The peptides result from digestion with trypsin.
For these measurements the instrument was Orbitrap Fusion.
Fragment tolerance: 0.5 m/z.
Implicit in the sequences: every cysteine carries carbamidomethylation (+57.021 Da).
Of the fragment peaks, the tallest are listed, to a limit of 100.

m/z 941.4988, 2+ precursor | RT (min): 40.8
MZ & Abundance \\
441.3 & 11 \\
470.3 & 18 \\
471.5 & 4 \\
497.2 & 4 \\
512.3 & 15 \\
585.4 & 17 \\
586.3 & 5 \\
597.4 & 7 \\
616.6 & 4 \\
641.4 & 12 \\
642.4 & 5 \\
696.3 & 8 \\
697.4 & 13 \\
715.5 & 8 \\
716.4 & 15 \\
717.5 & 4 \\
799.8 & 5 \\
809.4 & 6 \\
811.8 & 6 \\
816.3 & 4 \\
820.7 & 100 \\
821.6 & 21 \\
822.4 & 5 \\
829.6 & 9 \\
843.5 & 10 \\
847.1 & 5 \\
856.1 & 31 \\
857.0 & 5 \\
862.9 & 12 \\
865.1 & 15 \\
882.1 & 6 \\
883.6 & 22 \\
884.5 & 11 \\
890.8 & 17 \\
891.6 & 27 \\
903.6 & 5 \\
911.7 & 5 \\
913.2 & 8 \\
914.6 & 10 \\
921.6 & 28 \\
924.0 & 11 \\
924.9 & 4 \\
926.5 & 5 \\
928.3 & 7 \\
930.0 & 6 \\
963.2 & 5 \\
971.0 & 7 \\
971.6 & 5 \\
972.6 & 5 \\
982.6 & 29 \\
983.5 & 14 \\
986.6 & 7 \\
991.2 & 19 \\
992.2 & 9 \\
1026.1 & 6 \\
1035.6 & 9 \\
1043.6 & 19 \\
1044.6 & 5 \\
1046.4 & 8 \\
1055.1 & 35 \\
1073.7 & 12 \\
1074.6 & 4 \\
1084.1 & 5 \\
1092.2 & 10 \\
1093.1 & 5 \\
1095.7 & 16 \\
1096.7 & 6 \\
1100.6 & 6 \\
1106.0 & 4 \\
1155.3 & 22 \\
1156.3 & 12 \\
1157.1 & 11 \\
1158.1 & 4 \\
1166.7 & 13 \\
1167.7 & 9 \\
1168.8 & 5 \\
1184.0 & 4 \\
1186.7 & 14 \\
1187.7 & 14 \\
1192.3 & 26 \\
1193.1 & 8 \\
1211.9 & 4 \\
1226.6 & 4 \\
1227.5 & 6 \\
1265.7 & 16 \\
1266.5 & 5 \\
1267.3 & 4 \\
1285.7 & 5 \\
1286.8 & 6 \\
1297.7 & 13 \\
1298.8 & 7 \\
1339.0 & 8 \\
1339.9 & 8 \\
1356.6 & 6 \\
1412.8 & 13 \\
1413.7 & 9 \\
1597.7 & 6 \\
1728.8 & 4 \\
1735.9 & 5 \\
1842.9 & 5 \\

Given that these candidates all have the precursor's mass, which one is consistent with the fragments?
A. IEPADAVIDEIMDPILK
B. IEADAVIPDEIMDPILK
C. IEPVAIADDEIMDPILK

A (IEPADAVIDEIMDPILK). Matches among the b and y ions: 18 for A, 14 for B and 13 for C.

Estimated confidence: high, 99%
Assignments: {"470.3": "y4", "471.5": "y4 M+1", "585.4": "y5", "586.3": "y5 M+1", "597.4": "b6", "696.3": "b7", "716.4": "y6", "717.5": "y6 M+1", "809.4": "b8", "820.7": "y15++", "829.6": "y7", "1035.6": "b10-H2O", "1073.7": "y9", "1074.6": "y9 M+1", "1166.7": "b11", "1167.7": "b11 M+1", "1186.7": "y10", "1285.7": "y11", "1297.7": "b12", "1298.8": "b12 M+1", "1412.8": "b13", "1413.7": "b13 M+1", "1735.9": "b16"}